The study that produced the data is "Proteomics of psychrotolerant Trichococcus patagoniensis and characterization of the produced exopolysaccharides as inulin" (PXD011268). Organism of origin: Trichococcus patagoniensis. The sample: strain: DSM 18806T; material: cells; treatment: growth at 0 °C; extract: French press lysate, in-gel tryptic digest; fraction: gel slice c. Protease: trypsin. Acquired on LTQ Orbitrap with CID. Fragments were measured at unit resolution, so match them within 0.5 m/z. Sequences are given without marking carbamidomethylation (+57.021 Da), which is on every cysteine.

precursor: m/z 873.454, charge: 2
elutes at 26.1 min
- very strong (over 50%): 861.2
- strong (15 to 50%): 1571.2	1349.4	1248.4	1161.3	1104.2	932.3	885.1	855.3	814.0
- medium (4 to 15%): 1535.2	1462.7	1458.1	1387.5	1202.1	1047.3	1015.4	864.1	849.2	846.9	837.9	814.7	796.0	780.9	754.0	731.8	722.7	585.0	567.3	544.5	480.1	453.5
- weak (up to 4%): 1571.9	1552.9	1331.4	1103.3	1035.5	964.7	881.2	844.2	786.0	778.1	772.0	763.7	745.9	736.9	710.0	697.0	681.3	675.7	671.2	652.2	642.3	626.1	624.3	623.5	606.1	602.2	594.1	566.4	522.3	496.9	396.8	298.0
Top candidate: IAVLTSGGDAPGM(+31.99)NAAIR (confidence 85%); or something else (confidence 15%)
Molecular formula: C72H124N22O26S | Calculated mass: 1744.8778 Da | Bond coverage: 11 of 17 | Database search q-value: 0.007 | Protein match: ATP-dependent 6-phosphofructokinase (pfkA, A0A2T5ILH8) | Position in protein: 4-21 | Measured neutral mass: 1744.893 Da | Residues the ladder does not order: I1-V3, P11-M13, N14-A15, A16-I17
Labelled peaks: b(5)-H2O (480.1), b(6)-H2O (567.3), b(6) (585.0), b(7)-H2O (624.3), b(7) (642.3), a(8) (671.2), b(8)-H2O (681.3), y(15)(2+) (731.8), b(9) (814.0), y(8)-NH3 (844.2), y(8) (861.2), prec-H2O(2+) (864.1), b(10) (885.1), y(9) (932.3), y(10) (1047.3), y(11) (1104.2), y(12) (1161.3), b(13) (1202.1), y(13) (1248.4), y(14)-H2O (1331.4), y(14) (1349.4), b(15) (1387.5), y(15) (1462.7), b(17) (1571.9)